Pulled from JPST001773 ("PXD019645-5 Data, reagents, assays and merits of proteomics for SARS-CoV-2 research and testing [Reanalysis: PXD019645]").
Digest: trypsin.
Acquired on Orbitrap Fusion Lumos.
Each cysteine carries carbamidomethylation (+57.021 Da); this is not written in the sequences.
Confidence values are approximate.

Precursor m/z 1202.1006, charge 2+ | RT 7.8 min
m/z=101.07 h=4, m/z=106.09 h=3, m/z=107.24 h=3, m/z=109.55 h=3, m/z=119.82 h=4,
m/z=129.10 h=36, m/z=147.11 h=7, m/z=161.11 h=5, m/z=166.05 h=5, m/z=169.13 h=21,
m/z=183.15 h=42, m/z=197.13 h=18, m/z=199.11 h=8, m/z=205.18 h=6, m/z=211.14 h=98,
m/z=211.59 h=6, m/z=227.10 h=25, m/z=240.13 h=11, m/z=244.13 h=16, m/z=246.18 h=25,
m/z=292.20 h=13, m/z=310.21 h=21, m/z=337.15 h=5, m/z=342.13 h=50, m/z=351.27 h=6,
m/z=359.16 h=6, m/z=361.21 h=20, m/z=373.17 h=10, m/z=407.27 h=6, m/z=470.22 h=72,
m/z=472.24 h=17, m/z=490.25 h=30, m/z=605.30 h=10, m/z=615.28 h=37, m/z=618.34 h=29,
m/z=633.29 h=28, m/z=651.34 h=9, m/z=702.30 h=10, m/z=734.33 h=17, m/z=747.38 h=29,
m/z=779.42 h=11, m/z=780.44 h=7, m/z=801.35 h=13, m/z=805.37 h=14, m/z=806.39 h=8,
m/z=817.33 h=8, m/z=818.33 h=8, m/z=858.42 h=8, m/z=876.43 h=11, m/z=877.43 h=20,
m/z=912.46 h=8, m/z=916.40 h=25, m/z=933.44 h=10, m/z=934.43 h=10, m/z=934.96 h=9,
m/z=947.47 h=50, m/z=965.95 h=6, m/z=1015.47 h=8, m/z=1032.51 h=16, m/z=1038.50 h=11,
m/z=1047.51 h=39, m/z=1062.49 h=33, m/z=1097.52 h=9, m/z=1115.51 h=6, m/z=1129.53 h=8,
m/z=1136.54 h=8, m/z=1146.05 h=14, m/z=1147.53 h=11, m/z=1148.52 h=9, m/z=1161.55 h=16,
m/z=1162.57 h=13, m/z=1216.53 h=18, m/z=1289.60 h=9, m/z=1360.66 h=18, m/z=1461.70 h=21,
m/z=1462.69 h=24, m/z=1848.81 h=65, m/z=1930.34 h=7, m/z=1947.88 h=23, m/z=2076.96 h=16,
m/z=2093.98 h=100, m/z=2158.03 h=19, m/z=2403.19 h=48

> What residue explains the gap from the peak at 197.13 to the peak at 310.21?
The spacing comes out at 113.08. That corresponds to leucine or isoleucine (L/I), residue mass 113.08.

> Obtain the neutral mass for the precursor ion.
Mass (neutral) 2402.187 Da, computed as (m/z − 1.00728) × 2.

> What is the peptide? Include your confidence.
#1 VPIPEDKYTAQVDAEEKEDVK 99%

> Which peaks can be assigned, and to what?
mz,ion
147.11,y1
246.18,y2
361.21,y3
490.25,y4
618.34,y5
747.38,y6
876.43,y7
947.47,y8
1062.49,y9
1161.55,y10
1289.60,y11
1360.66,y12
1461.70,y13
2093.98,y18
1047.51,y18^2
197.13,b2
310.21,b3
407.27,b4
651.34,b6
779.42,b7
2158.03,b19
129.10,y1-H2O
472.24,y4-H2O
858.42,y7-H2O
2076.96,y18-NH3
1038.50,y18-H2O^2
292.20,b3-H2O
169.13,a2
2403.19,p
342.13,internal PED
373.17,internal EDK
470.22,internal PEDK
633.29,internal PEDKY
734.33,internal PEDKYT
101.07,Q immonium

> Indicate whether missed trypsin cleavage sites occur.
2, on the C-terminal side of K7 and K17.